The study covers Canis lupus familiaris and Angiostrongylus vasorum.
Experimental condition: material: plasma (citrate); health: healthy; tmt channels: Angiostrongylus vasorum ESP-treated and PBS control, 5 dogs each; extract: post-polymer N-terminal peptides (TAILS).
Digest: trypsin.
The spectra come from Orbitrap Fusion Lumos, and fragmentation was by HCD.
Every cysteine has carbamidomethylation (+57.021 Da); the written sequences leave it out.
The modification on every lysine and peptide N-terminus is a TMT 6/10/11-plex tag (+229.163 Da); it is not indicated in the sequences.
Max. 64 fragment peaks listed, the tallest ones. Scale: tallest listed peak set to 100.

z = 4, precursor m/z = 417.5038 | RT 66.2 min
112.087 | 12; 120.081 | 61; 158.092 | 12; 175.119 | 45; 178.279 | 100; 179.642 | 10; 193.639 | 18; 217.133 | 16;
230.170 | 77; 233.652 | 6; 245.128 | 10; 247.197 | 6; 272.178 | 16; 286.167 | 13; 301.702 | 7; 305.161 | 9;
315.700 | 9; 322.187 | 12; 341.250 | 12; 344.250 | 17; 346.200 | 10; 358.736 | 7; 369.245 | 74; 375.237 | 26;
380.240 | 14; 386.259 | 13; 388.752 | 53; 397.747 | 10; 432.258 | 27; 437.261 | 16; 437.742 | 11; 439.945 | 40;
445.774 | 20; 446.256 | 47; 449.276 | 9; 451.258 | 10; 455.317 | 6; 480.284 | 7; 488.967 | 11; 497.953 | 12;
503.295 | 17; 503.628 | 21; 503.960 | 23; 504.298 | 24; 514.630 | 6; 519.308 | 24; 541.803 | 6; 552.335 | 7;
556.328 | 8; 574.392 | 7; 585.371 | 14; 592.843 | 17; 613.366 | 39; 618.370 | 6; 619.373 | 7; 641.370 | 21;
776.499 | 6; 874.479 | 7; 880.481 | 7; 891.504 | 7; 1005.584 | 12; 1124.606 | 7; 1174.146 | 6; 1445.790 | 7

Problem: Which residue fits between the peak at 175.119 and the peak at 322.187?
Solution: The interval measures 147.068 and matches phenylalanine (F), residue mass 147.068.

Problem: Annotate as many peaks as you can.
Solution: 175.12: y1; 322.19: y2; 776.50: y4; 388.75: y4 2+; 445.77: y5 2+; 519.31: y6 2+; 592.84: y7 2+; 641.37: y8 2+; 193.64: b1 2+; 315.70: b3 2+; 891.50: b5; 446.26: b5 2+; 449.28: b7 3+; 158.09: y1-NH3; 305.16: y2-NH3; 380.24: y4-NH3 2+; 437.26: y5-NH3 2+; 233.65: b2-NH3 2+; 613.37: b3-NH3; 874.48: b5-NH3; 437.74: b5-NH3 2+; 112.09: imm. R-NH3; 120.08: imm. F; 230.17: intact tag

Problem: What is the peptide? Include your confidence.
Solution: RPFFNPKFR
How sure: 0.99